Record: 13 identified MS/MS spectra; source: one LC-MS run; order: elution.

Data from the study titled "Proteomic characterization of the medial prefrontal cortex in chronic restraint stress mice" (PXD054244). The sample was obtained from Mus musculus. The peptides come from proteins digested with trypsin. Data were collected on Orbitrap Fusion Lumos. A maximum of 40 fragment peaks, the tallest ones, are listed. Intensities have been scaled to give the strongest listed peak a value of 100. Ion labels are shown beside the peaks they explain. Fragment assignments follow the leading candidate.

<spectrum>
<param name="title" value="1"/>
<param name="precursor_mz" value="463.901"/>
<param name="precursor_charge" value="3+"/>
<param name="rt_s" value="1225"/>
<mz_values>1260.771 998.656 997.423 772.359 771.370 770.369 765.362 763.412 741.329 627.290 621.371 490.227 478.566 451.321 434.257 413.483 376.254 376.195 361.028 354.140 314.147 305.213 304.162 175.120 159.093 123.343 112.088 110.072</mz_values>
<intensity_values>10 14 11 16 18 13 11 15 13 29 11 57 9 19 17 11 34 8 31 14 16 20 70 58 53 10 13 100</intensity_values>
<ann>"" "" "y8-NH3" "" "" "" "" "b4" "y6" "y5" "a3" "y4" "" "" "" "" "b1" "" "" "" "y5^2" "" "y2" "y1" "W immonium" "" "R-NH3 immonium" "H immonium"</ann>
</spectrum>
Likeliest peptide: [TMTpro]-ASWNHGEER, confident
Monoisotopic mass: 1388.6758 Da
Species: Mus musculus
Neutral mass: 1388.681 Da
Residues whose order the peaks leave open: S2-W3, G6-E7

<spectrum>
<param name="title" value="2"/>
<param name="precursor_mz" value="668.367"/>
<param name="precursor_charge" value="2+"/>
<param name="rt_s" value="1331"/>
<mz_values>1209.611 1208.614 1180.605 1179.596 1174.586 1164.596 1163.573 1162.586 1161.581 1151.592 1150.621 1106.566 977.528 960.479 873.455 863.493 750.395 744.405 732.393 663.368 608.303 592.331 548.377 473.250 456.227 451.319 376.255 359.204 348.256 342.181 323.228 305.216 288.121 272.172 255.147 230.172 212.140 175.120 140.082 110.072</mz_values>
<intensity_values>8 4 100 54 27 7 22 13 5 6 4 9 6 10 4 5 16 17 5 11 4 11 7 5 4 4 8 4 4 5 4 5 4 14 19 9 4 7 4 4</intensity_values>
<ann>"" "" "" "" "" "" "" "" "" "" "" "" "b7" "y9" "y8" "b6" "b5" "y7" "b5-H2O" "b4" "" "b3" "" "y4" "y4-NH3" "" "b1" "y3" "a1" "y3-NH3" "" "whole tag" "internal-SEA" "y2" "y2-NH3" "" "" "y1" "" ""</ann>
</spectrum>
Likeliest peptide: [TMTpro]-ASEASLNSPR, confident
Monoisotopic mass: 1334.7115 Da
Species: Mus musculus
Neutral mass: 1334.719 Da
Residues whose order the peaks leave open: none

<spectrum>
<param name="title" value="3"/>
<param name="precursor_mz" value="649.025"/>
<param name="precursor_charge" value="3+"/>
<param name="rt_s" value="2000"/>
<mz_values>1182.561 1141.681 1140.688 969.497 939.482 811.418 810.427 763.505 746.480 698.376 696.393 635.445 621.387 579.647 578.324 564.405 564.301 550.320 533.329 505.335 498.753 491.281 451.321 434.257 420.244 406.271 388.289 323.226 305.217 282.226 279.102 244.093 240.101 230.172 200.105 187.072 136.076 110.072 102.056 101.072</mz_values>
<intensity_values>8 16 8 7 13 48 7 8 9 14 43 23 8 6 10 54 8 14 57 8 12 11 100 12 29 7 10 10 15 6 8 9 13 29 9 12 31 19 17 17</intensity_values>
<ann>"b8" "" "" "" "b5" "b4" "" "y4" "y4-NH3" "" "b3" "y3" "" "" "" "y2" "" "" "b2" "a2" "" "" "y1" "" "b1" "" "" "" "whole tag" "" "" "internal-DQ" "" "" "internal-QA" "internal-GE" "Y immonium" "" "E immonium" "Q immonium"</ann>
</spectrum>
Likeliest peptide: [TMTpro]-DIYDQGGEQAIK[TMTpro], confident
Monoisotopic mass: 1944.0450 Da
Species: Mus musculus
Neutral mass: 1944.053 Da
Residues whose order the peaks leave open: G6-E8

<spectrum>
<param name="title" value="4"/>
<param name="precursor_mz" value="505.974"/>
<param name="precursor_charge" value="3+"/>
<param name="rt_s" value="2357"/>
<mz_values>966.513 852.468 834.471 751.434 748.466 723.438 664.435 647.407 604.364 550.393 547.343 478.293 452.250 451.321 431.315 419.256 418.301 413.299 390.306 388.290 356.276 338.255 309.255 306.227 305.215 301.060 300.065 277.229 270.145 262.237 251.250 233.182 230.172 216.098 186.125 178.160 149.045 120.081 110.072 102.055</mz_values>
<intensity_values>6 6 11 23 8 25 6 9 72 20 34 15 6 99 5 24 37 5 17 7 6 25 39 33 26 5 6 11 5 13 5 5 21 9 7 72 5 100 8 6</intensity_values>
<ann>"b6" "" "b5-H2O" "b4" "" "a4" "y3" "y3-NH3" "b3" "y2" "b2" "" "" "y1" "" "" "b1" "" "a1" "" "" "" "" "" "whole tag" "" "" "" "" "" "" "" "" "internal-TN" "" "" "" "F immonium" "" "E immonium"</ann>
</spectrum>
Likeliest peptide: [TMTpro]-IEGFTNVK[TMTpro], confident
Monoisotopic mass: 1514.8954 Da
Species: Mus musculus
Neutral mass: 1514.900 Da
Residues whose order the peaks leave open: none

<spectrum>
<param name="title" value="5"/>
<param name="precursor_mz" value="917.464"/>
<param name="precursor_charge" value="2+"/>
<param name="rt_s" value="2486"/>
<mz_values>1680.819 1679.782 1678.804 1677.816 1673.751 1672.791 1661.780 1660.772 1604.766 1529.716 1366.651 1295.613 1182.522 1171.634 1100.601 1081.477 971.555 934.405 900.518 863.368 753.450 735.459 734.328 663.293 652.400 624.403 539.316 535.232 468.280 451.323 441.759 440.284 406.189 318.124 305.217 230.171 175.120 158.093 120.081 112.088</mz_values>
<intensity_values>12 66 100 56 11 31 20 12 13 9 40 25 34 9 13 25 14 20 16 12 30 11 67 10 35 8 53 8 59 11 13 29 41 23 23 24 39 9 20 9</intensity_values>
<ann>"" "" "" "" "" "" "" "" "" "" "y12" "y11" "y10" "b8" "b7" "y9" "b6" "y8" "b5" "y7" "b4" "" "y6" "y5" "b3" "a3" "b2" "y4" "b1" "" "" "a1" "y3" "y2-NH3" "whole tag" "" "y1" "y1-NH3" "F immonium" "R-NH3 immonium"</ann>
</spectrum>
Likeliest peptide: [TMTpro]-YALTFAEAQEAC[Carbamidomethyl]R, confident
Monoisotopic mass: 1832.9052 Da
Species: Mus musculus
Neutral mass: 1832.913 Da
Residues whose order the peaks leave open: A11-C12

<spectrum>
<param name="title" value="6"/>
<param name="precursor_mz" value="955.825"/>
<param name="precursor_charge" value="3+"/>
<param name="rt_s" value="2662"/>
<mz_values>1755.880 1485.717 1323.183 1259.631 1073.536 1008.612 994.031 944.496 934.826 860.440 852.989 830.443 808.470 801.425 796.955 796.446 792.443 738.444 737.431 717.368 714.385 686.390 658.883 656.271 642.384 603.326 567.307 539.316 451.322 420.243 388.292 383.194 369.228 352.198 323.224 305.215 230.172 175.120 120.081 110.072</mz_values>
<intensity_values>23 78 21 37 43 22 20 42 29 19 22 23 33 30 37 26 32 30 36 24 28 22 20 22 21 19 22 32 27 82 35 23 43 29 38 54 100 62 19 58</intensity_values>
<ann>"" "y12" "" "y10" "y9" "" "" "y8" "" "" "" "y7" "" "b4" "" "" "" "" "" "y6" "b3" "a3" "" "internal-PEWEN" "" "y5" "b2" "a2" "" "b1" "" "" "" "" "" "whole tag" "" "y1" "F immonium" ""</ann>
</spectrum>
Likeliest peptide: [TMTpro]-DFFSM[Oxidation]K[TMTpro]PEWENLNQSNVR, confident
Monoisotopic mass: 2864.4413 Da
Species: Mus musculus
Neutral mass: 2864.453 Da
Residues whose order the peaks leave open: M5-K6, P7-E8, Q14-V17

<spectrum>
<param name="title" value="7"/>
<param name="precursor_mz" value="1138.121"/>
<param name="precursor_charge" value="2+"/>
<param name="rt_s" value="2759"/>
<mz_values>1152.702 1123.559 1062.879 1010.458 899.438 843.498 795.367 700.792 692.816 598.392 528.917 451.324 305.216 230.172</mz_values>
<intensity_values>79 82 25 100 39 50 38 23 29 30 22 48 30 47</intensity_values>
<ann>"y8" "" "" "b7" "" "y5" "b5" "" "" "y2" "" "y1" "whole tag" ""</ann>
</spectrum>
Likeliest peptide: [TMTpro]-GSC[Carbamidomethyl]GESQLPLVSSAFK[TMTpro], probable
Monoisotopic mass: 2274.2175 Da
Species: Mus musculus
Neutral mass: 2274.227 Da
Residues whose order the peaks leave open: G1-E5, S6-Q7, P9-V11, S12-A14

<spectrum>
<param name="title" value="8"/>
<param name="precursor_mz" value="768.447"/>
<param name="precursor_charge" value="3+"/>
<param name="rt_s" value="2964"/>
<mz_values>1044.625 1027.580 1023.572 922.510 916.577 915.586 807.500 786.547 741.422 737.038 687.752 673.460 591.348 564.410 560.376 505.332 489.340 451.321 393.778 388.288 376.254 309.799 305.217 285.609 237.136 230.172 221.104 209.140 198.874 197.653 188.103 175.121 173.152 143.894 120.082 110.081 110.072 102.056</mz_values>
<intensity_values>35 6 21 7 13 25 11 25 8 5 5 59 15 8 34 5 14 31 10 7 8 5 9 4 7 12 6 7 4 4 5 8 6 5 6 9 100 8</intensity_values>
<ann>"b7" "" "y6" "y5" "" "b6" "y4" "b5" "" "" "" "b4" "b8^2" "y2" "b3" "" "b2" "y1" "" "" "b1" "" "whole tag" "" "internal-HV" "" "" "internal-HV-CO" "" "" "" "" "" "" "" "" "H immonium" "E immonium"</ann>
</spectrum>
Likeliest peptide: [TMTpro]-ALAILEEHVTDENLK[TMTpro], confident
Monoisotopic mass: 2302.3030 Da
Species: Mus musculus
Neutral mass: 2302.319 Da
Residues whose order the peaks leave open: E12-N13

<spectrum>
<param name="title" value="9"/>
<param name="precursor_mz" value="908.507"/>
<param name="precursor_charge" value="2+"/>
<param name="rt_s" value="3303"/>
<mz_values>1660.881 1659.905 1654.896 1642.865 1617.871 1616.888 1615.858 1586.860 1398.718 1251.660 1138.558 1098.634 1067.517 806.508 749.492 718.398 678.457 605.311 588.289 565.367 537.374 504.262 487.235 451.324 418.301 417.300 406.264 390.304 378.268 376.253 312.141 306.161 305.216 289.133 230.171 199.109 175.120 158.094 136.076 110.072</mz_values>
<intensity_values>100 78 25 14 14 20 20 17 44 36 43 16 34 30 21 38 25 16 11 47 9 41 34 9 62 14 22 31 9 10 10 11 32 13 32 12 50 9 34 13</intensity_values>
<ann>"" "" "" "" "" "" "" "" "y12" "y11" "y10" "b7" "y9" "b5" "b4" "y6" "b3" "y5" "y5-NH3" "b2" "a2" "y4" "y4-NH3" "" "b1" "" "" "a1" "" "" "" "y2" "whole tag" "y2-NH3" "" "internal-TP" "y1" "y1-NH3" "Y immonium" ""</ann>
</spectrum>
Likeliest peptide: [TMTpro]-LFLAGYELTPTMR, confident
Monoisotopic mass: 1814.9925 Da
Species: Mus musculus
Neutral mass: 1814.999 Da
Residues whose order the peaks leave open: Y6-E7, P10-T11

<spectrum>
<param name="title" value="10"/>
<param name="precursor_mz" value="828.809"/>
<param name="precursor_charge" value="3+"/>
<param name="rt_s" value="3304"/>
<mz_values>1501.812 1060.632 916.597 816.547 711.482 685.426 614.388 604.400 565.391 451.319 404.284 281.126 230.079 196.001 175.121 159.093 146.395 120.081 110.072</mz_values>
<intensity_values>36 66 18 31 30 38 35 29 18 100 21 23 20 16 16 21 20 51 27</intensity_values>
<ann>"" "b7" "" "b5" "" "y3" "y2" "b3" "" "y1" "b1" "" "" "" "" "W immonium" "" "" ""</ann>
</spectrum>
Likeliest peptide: [TMTpro]-VVTLVEDPGGSVWGVAYK[TMTpro], probable
Monoisotopic mass: 2483.3921 Da
Species: Mus musculus
Neutral mass: 2483.405 Da
Residues whose order the peaks leave open: V2-T3, L4-V5, E6-D7, P8-V15

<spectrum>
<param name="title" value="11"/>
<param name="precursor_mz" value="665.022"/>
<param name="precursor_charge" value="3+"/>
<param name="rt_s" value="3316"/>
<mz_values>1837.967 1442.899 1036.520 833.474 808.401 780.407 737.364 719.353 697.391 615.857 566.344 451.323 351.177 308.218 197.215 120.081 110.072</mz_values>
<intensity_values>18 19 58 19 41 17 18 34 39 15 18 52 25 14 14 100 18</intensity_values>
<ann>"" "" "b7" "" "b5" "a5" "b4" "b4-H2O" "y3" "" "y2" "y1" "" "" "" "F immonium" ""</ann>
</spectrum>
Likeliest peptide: [TMTpro]-DETSAIDFLMDK[TMTpro], confident
Monoisotopic mass: 1992.0371 Da
Species: Mus musculus
Neutral mass: 1992.044 Da
Residues whose order the peaks leave open: D1-S4, I6-D7, F8-L9

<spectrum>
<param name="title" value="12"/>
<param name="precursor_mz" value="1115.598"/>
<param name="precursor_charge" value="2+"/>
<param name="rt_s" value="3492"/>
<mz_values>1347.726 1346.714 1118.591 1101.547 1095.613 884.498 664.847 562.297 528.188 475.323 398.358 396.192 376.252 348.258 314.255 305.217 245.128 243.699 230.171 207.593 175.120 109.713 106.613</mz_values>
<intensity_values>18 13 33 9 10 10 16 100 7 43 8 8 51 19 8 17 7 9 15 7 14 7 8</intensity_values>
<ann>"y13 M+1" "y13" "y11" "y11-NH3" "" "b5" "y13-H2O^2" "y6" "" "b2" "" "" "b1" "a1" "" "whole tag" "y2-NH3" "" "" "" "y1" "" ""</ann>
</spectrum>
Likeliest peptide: [TMTpro]-AVFFDLDNTLIDTAGASR, probable
Monoisotopic mass: 2229.1602 Da
Species: Mus musculus
Neutral mass: 2229.181 Da
Residues whose order the peaks leave open: F3-D5, L6-D7, N8-D12, T13-S17

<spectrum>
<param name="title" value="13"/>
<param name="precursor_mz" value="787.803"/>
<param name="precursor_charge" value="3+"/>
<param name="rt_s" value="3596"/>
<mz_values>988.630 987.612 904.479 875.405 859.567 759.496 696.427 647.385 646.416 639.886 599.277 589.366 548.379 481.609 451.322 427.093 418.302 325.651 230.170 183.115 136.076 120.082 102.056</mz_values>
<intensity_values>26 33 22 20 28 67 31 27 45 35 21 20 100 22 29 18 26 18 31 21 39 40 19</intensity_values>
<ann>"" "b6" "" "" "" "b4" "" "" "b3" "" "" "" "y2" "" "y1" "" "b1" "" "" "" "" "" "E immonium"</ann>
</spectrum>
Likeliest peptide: [TMTpro]-LLDLVEVNNSILADPK[TMTpro], probable
Monoisotopic mass: 2360.3812 Da
Species: Mus musculus
Neutral mass: 2360.387 Da
Residues whose order the peaks leave open: L2-D3, V5-E6, V7-D14